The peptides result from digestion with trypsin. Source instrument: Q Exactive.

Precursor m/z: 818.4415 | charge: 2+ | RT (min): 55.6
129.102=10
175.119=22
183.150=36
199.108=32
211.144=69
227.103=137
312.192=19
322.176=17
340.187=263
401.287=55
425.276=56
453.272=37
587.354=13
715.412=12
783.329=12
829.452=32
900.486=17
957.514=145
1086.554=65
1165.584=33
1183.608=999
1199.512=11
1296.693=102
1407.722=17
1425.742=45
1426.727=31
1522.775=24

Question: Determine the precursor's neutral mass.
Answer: 1634.868 Da, which is the difference m/z − 1.00728 multiplied by 2.

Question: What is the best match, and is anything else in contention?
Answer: LPELPEGANQADILR - 99%

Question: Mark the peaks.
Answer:
175.119,y(1)
401.287,y(3)
587.354,y(5)
715.412,y(6)
829.452,y(7)
900.486,y(8)
957.514,y(9)
1086.554,y(10)
1183.608,y(11)
1296.693,y(12)
1425.742,y(13)
1522.775,y(14)
211.144,b(2)
340.187,b(3)
453.272,b(4)
1407.722,y(13)-H2O
322.176,b(3)-H2O
183.150,a(2)
312.192,a(3)
425.276,a(4)
199.108,int(PE-CO)
227.103,int(PE)

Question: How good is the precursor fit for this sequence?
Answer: The m/z calculates to 818.4387, so the error is +3.5 ppm.

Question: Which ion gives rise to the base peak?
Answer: What appears at m/z 1183.608 is y(11), namely the last 11 residues (PEGANQADILR), charge 1+.

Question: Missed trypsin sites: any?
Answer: No missed cleavages.